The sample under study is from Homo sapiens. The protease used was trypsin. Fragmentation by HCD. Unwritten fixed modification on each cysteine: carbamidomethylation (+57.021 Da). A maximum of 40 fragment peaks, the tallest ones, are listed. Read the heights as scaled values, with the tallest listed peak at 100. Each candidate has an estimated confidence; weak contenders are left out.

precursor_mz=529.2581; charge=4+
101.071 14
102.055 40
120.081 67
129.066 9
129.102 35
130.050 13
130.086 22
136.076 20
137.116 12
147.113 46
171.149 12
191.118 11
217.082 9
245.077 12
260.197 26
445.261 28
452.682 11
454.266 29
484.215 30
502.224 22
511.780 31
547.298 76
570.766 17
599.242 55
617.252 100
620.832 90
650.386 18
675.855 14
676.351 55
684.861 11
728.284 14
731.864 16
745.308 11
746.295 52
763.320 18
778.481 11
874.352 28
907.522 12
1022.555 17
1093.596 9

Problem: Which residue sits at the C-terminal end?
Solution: K (lysine).

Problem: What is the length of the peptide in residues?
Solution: It contains 17 residues.

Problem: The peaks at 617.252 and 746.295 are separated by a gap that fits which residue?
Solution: The residue matching the gap of 129.043 is glutamate (E), residue mass 129.043.

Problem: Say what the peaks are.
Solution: [(147.113, "y1 +K"), (260.197, "y2 +I"), (650.386, "y5 +NYL"), (778.481, "y6 +K"), (907.522, "y7 +E"), (454.266, "y7(2+)"), (1022.555, "y8 +D"), (511.780, "y8(2+)"), (1093.596, "y9 +A"), (547.298, "y9(2+)"), (620.832, "y10(2+) +F"), (684.861, "y11(2+) +Q"), (502.224, "b4"), (617.252, "b5 +D"), (746.295, "b6 +E"), (874.352, "b7 +Q"), (129.102, "y1-H2O"), (130.086, "y1-NH3"), (445.261, "y7-H2O(2+)"), (675.855, "y11-H2O(2+)"), (676.351, "y11-NH3(2+)"), (484.215, "b4-H2O"), (599.242, "b5-H2O"), (728.284, "b6-H2O"), (102.055, "a1"), (217.082, "int. TD"), (245.077, "int. DE"), (101.071, "imm. Q"), (120.081, "imm. F"), (136.076, "imm. Y")]

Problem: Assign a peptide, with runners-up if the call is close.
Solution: ERTDDEQFADEKNYLIK
Chance of being right: 99%

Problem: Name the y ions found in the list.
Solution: y1, y2, y5, y6, y7, y8, y9, y10 and y11.

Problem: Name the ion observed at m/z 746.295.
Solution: m/z 746.295 is due to b6, that is, the first 6 residues (ERTDDE), charge 1+.

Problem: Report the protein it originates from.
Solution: Calcium-binding protein 39-like (CAB39L, Q9H9S4), residues 311 to 327.